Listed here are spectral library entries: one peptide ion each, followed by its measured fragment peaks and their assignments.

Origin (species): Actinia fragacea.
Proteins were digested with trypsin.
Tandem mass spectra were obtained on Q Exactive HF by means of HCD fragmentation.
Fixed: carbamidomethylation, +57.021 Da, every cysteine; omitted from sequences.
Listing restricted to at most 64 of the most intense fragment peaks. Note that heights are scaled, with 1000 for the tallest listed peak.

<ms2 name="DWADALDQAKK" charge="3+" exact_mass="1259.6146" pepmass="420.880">
<mz>102.055 110.072 120.081 129.103 130.065 130.087 132.081 136.076 141.066 143.045 143.118 147.113 157.134 159.077 159.092 173.129 175.119 183.113 185.165 187.072 187.087 197.129 201.124 207.113 217.097 219.149 226.119 229.118 235.108 235.119 241.658 251.151 258.109 260.197 265.155 274.119 275.207 279.171 284.103 302.114 346.245 348.203 385.209 387.230 397.255 400.255 444.743 480.261 482.308 494.308 503.318 513.340 589.331 601.392 607.393 612.408 630.381 694.424 702.414 727.434 743.461 773.450 774.443 888.474</mz>
<relInt>39 66 1000 301 81 140 117 123 64 137 94 198 87 97 70 52 77 53 181 129 75 58 103 127 46 44 38 86 99 134 39 42 76 57 43 320 81 55 67 86 47 44 59 48 80 88 56 53 123 368 38 59 182 47 97 99 188 244 97 102 44 72 62 41</relInt>
<assignment>"" "" "" "y1-H2O" "" "y1-NH3" "" "" "" "" "" "y1" "" "" "immonium W" "" "" "" "" "" "" "" "" "" "" "" "" "" "" "" "" "" "internal ADA" "" "" "a2" "y2" "" "b2-H2O" "b2" "y3" "" "" "y7 2+" "" "" "y8 2+" "y9 2+" "" "" "" "" "y5" "" "" "" "" "" "y6" "" "" "y7" "" "y8"</assignment>
</ms2>
Chance of being right: 99%

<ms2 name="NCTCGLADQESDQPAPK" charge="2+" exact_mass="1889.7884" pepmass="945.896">
<mz>105.052 129.055 129.102 132.077 133.043 147.113 171.065 175.119 204.087 211.022 218.060 226.156 244.166 247.087 258.055 262.086 275.081 285.120 289.162 307.106 315.132 319.107 331.144 358.119 375.144 376.129 393.156 412.255 414.198 428.215 432.191 499.250 502.174 517.203 518.148 523.288 540.313 544.236 570.288 593.178 602.324 603.325 678.268 699.333 700.334 706.264 713.399 742.370 871.415 928.457 973.407 982.446 999.475 1114.500 1167.528 1185.536 1192.607 1298.608 1299.627 1355.643 1357.632 1498.646 1515.670 1616.727</mz>
<relInt>99 140 119 462 53 67 162 73 73 185 63 85 473 107 76 59 685 62 87 61 55 94 56 114 56 196 60 694 55 66 52 68 54 54 65 189 247 102 96 79 167 211 135 56 180 121 88 329 166 286 52 131 229 587 65 1000 77 117 107 540 57 60 333 275</relInt>
<assignment>"" "" "y1-H2O" "" "immonium C(cam)" "y1" "" "" "" "" "internal CG" "y2-H2O" "y2" "a2" "b2-NH3" "internal CT" "b2" "" "" "" "internal ADQ" "internal TCG" "internal CGL" "b3-H2O" "" "b3" "" "y4" "" "internal LADQ" "internal TCGL" "" "" "" "b4-H2O" "y5-NH3" "y5" "" "" "b5" "" "" "a6" "" "" "b6" "" "y7" "y8" "" "" "y9-NH3" "y9" "y10" "y11-H2O" "y11" "" "y12" "" "y13" "" "y14-NH3" "y14" "y15"</assignment>
</ms2>
Chance of being right: 90%

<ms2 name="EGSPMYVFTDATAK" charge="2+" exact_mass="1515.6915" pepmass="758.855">
<mz>101.072 102.056 120.081 129.103 130.087 133.044 136.076 147.113 153.103 157.098 159.092 175.120 185.093 185.129 185.165 187.072 200.140 201.106 201.124 210.089 210.102 213.160 215.139 228.099 228.135 229.101 229.119 231.061 274.141 296.107 298.123 300.084 324.101 344.146 346.125 353.146 375.169 390.235 392.164 408.188 437.186 484.186 505.261 530.244 606.310 622.304 693.391 700.371 701.432 732.352 753.377 792.462 852.447 860.452 863.500 864.497 1015.510 1026.560 1080.564 1113.587 1146.551 1204.598 1244.604 1309.632</mz>
<relInt>175 255 256 709 229 322 909 530 161 153 193 162 168 242 273 193 213 394 320 270 282 180 321 184 204 368 240 345 163 892 168 156 531 169 150 323 268 219 310 318 403 234 158 324 304 164 307 229 636 192 901 194 786 271 297 353 1000 204 187 161 318 163 152 225</relInt>
<assignment>"" "a1" "immonium F" "y1-H2O" "y1-NH3" "" "immonium Y" "y1" "" "" "" "" "" "" "" "b2" "y2-H2O" "" "y2-NH3" "" "" "" "" "" "" "" "" "" "" "" "" "" "" "" "" "b4-H2O" "" "y4" "internal PMY" "" "" "b5-H2O" "y5" "" "y6" "y11 2+" "" "" "" "" "y7" "" "y8" "" "" "" "y9" "" "" "" "y10" "" "" ""</assignment>
</ms2>
Chance of being right: 99%

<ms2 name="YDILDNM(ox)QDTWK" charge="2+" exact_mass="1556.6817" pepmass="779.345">
<mz>101.071 110.071 120.081 129.102 130.086 136.075 147.112 155.081 157.133 159.091 185.128 187.107 189.068 199.180 201.086 201.123 203.138 215.138 227.174 229.118 233.091 243.133 244.092 251.101 251.149 258.090 279.096 279.133 314.169 330.164 333.191 336.154 364.185 385.207 392.180 434.237 443.212 461.204 514.248 531.286 549.265 564.759 571.306 585.283 593.236 618.318 677.322 729.349 746.375 859.460 874.401 930.495 938.398 984.543 989.427 1001.531 1053.426 1102.511 1128.511 1130.578 1166.511 1215.585 1241.592 1354.681</mz>
<relInt>96 130 89 257 106 714 283 98 130 168 391 99 84 243 182 166 206 150 198 166 118 165 94 288 81 106 1000 233 508 133 174 109 105 129 378 187 160 147 102 93 129 168 83 92 121 198 99 84 200 237 163 268 271 421 384 305 553 338 278 232 374 87 233 139</relInt>
<assignment>"immonium Q" "" "" "y1-H2O" "y1-NH3" "immonium Y" "y1" "" "" "immonium W" "" "" "" "" "" "" "" "" "" "" "" "" "" "a2" "" "" "b2" "" "" "" "y2" "" "a3" "" "b3" "y3" "" "" "" "" "y4" "" "" "" "" "" "y5" "" "" "" "y7-CH4SO" "" "y7" "" "y8-CH4SO" "" "y8" "y9-CH4SO" "" "" "y9" "" "" ""</assignment>
</ms2>
Chance of being right: 99%

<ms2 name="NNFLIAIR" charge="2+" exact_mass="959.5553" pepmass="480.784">
<mz>101.071 104.053 110.071 120.080 129.102 130.086 136.075 142.060 147.112 155.081 155.117 157.096 157.133 158.092 159.091 167.044 173.092 173.128 175.118 183.113 184.071 185.128 195.039 200.138 201.097 201.122 212.066 229.092 233.164 234.123 256.143 260.196 261.158 271.175 272.101 288.202 294.180 314.112 331.139 341.123 342.107 342.213 359.133 359.238 376.160 416.211 427.194 435.201 444.224 467.723 472.322 515.315 548.283 585.405 588.369 732.472 734.360 735.435 797.382 829.493 831.414 839.473 846.516 856.499</mz>
<relInt>58 139 144 902 192 98 132 62 173 46 55 45 58 50 61 60 53 391 372 68 299 69 134 227 77 71 330 561 72 93 45 51 73 91 44 87 57 101 122 44 179 94 194 490 269 113 65 50 74 56 975 63 126 1000 66 656 198 123 58 50 137 61 49 148</relInt>
<assignment>"" "" "" "immonium F" "" "" "" "" "" "" "" "" "internal IA-CO" "y1-NH3" "" "" "" "" "y1" "" "" "internal IA" "" "" "a2" "" "b2-NH3" "b2" "internal FL-CO" "" "" "" "internal FL" "y2-NH3" "" "y2" "" "" "" "" "" "y3-NH3" "b3-NH3" "y3" "b3" "" "" "" "" "" "y4" "" "" "y5" "" "y6" "" "" "" "y7-NH3" "" "" "y7" ""</assignment>
</ms2>
Chance of being right: 99%